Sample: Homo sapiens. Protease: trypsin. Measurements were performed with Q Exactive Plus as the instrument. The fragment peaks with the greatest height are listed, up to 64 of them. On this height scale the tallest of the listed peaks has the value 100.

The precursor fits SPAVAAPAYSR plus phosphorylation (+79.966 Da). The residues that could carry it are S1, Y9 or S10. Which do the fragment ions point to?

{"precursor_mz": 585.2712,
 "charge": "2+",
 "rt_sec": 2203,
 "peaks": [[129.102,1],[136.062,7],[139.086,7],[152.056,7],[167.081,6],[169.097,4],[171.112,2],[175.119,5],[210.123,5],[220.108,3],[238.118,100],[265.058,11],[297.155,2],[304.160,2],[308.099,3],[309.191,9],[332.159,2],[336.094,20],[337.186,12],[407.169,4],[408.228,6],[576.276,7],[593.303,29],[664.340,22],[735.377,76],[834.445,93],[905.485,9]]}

The site is S1: S(+79.97)PAVAAPAYSR. Fits S1, not Y9: y5 at 593.303, y7 at 735.377 and y8 at 834.445. When tested against y5 at 593.303, y7 at 735.377 and y8 at 834.445, the placement at S1 holds and the placement at S10 does not.

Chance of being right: 99%
Interpreted peaks: 167.081: b2-H3PO4, 169.097: int. PA, 171.112: int. AV, 175.119: y1, 238.118: b3-H3PO4, 265.058: b2, 297.155: y5²⁺, 308.099: a3, 332.159: int. PAY, 336.094: b3, 337.186: b4-H3PO4, 408.228: b5-H3PO4, 593.303: y5, 664.340: y6, 735.377: y7, 834.445: y8, 905.485: y9